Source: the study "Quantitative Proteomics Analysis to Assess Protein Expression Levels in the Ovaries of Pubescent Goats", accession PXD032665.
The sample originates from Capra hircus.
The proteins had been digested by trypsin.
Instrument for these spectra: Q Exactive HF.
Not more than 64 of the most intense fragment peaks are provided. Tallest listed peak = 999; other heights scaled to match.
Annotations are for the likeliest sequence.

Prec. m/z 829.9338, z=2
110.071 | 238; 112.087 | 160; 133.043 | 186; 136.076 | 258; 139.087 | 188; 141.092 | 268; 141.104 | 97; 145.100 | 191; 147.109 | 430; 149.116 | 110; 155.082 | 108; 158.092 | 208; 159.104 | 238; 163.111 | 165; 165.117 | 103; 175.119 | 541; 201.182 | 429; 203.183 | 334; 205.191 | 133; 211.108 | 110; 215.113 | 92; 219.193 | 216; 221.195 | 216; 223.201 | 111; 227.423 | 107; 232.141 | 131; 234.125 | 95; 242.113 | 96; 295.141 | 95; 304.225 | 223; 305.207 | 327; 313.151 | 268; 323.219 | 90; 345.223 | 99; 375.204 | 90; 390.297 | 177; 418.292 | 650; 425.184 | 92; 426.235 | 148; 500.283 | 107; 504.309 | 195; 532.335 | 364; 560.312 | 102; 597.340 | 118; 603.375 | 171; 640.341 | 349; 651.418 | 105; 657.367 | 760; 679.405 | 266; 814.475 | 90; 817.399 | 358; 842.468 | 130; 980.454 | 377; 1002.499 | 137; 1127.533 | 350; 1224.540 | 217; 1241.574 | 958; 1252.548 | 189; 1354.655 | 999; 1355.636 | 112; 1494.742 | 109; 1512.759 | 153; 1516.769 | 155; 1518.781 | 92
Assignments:
* 175.119 = y1
* 232.141 = y2
* 345.223 = y3
* 560.312 = y6
* 657.367 = y7
* 817.399 = y8
* 980.454 = y9
* 1127.533 = y10
* 1241.574 = y11
* 418.292 = b1
* 532.335 = b2
* 679.405 = b3
* 842.468 = b4
* 1002.499 = b5
* 158.092 = y1-17
* 215.113 = y2-17
* 640.341 = y7-17
* 1224.540 = y11-17
* 390.297 = a1
* 651.418 = a3
* 814.475 = a4
* 155.082 = int. PG
* 242.113 = int. PGS
* 313.151 = int. PGSA
* 425.184 = int. NFY
* 426.235 = int. PGSAL
* 112.087 = immonium R-17
* 133.043 = immonium C(cam)
* 136.076 = immonium Y
Best candidate: [iTRAQ8plex]-INFYC[Carbamidomethyl]PGSALGR
Confidence: 0.99
PTMs: an iTRAQ 8-plex tag on the N-terminus and carbamidomethylation on C5
Intensity explained: 53%
Bonds covered: 9 of 11
Neutral mass: 1657.853 Da
Residues the ladder does not order: G7-A9